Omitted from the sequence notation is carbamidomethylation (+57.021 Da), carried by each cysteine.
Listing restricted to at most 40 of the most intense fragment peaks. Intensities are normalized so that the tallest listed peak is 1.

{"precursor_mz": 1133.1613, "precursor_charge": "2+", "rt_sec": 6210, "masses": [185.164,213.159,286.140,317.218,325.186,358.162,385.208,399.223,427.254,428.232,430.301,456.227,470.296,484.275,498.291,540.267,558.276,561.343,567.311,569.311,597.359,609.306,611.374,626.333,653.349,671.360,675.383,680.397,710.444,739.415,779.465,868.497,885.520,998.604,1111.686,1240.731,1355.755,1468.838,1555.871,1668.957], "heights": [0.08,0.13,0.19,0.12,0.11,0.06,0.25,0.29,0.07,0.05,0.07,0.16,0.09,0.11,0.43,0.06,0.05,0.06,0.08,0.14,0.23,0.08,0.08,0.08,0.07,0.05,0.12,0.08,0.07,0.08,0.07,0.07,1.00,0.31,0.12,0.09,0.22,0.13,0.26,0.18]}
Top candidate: IVVDAVLSLDELLPLNMIGIK (confidence 0.99)
Modifications: none
Precursor error: +0.7 ppm
Intensity explained: 87%
From protein: T-complex protein 1 subunit eta (CCT7, Q9VHL2)
Organism: Drosophila melanogaster
Precursor neutral mass: 2264.308 Da
Assignments: y3 at 317.218 | y4 at 430.301 | y5 at 561.343 | y6 at 675.383 | y8 at 885.520 | y9 at 998.604 | y10 at 1111.686 | y11 at 1240.731 | y12 at 1355.755 | y13 at 1468.838 | y14 at 1555.871 | y15 at 1668.957 | b2 at 213.159 | b4 at 427.254 | b5 at 498.291 | b6 at 597.359 | b7 at 710.444 | y8-NH3 at 868.497 | b8-H2O at 779.465 | a2 at 185.164 | a5 at 470.296 | int VDA at 286.140 | int PLN at 325.186 | int LDE at 358.162 | int VVDA at 385.208 | int DAVL at 399.223 | int PLNM at 456.227 | int PLNMI at 569.311 | int PLNMIG at 626.333

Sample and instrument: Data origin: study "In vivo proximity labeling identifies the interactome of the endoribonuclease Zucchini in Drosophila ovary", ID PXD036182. Sample organism: Drosophila melanogaster. Ovaries lysed in SDS, acetone precipitated, urea denatured, reduced, alkylated, trypsin digested; biotinylated peptides enriched on streptavidin beads and eluted with acetonitrile/TFA; label-free LC-MS/MS on Orbitrap Eclipse. Sample conditions: material: ovary; extract: streptavidin-enriched biotinylated peptides. Peptides were generated by digestion with trypsin. Data were collected with HCD fragmentation on Orbitrap Eclipse.